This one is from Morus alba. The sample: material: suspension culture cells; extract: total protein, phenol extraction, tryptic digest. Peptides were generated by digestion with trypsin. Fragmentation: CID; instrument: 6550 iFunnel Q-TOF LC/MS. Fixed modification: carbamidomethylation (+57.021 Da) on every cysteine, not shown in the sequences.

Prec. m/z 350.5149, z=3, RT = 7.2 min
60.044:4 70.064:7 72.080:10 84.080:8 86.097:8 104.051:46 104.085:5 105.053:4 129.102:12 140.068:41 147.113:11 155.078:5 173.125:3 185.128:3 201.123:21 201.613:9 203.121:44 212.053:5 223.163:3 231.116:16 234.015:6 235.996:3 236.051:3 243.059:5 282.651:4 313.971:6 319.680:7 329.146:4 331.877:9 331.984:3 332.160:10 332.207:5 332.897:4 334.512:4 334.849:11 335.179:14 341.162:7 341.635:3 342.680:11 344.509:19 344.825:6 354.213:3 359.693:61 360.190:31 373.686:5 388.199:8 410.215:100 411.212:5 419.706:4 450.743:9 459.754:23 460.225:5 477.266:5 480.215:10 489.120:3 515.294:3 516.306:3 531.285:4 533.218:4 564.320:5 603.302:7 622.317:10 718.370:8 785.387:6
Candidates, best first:
* MVTPGSDSKK (0.98)
Chemical formula: C43H76N12O16S | Precursor error: +0.5 ppm | Bonds covered: 6 of 9 | Protein: Fructose-bisphosphate aldolase (L484_013808, W9QQH1) | Location: 228-237 | Termini: one end was not made by the enzyme
Assignments:
60.044 4 imm S
70.064 7 imm P
72.080 10 imm V
84.080 8 imm K-NH3
86.097 8 none
104.051 46 imm M
104.085 5 none
105.053 4 imm M 13C
129.102 12 y1-H2O
140.068 41 none
147.113 11 y1
155.078 5 none
173.125 3 none
185.128 3 none
201.123 21 VT internal
201.613 9 none
203.121 44 a2
212.053 5 none
223.163 3 none
231.116 16 b2
234.015 6 none
235.996 3 none
236.051 3 none
243.059 5 none
282.651 4 y5++
313.971 6 none
319.680 7 none
329.146 4 none
331.877 9 none
331.984 3 none
332.160 10 b3
332.207 5 none
332.897 4 none
334.512 4 none
334.849 11 none
335.179 14 none
341.162 7 none
341.635 3 none
342.680 11 none
344.509 19 parent-H2O+++
344.825 6 none
354.213 3 none
359.693 61 y7++
360.190 31 none
373.686 5 none
388.199 8 none
410.215 100 y8++
411.212 5 b4-H2O
419.706 4 none
450.743 9 y9-H2O++
459.754 23 y9++
460.225 5 none
477.266 5 y4
480.215 10 none
489.120 3 none
515.294 3 none
516.306 3 none
531.285 4 none
533.218 4 none
564.320 5 none
603.302 7 y6-H2O
622.317 10 none
718.370 8 y7
785.387 6 none